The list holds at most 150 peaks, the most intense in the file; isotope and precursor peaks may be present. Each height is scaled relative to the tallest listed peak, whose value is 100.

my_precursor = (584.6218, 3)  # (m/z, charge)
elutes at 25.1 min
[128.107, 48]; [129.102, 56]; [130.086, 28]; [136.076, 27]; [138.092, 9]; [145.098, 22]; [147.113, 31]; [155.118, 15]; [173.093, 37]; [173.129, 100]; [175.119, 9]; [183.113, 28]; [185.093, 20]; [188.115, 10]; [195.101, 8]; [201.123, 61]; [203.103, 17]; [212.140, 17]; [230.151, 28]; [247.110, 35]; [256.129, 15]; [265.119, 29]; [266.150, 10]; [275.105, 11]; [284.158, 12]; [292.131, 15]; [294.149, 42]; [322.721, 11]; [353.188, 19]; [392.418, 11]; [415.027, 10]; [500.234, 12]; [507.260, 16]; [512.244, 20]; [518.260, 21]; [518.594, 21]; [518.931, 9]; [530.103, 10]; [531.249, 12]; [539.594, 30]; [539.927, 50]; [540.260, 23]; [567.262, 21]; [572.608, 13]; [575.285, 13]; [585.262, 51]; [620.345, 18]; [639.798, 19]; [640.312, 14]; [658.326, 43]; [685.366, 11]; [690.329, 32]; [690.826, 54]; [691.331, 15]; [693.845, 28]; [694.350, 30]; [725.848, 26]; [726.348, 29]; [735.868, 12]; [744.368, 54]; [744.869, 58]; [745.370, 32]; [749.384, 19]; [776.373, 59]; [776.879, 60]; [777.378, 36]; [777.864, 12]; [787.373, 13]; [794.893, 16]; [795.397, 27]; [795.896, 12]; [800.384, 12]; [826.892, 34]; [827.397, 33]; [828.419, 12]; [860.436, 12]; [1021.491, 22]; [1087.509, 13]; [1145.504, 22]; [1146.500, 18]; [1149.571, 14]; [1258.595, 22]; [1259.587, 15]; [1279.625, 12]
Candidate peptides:
1) VTTATEQAEREEIM[+15.9949]K [secure]
Modifications: oxidation on M14; Bonds covered: 9 of 14; Protein match: Protein numb homolog (NUMB, P49757); Observed mass: 1750.844 Da; Stretches of unproven order: A8-I13
What each peak is: 173.129 a2 | 201.123 b2 | 776.879 y13(2+) iso1 | 776.373 y13(2+) | 744.869 y13-64(2+) iso1 | 129.102 y1-18 | 744.368 y13-64(2+) | 658.326 y11-64(2+) | 294.149 y2 | 777.378 y13(2+) iso2 | 826.892 y14(2+) | 827.397 y14(2+) iso1 | 745.370 y13-64(2+) iso2 | 690.329 y11(2+) | 147.113 y1 | 694.350 y12-64(2+) iso1 | 726.348 y12(2+) iso1 | 183.113 b2-18 | 230.151 y2-64 | 693.845 y12-64(2+) | 130.086 y1-17 | 795.397 y14-64(2+) iso1 | 725.848 y12(2+) | 1021.491 y8 | 518.260 y4-18 | 639.798 y10(2+) | 794.893 y14-64(2+) | 1149.571 y9 | 575.285 y9(2+) | 795.896 y14-64(2+) iso2 | 284.158 b3-18

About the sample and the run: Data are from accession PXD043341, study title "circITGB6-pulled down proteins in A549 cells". Source species: Homo sapiens. RNA pull-down with biotinylated antisense probes and streptavidin beads from A549 lysate; SDS-PAGE, Coomassie stain, in-gel reduction, alkylation and trypsin digestion, C18 ZipTip desalting; nanoLC-MS/MS on Orbitrap (Q Exactive); Proteome Discoverer 1.4. Conditions of this sample: strain: A549; material: cell lysate pull-down eluate. The enzyme used for digestion was trypsin. These are HCD spectra acquired on Q Exactive.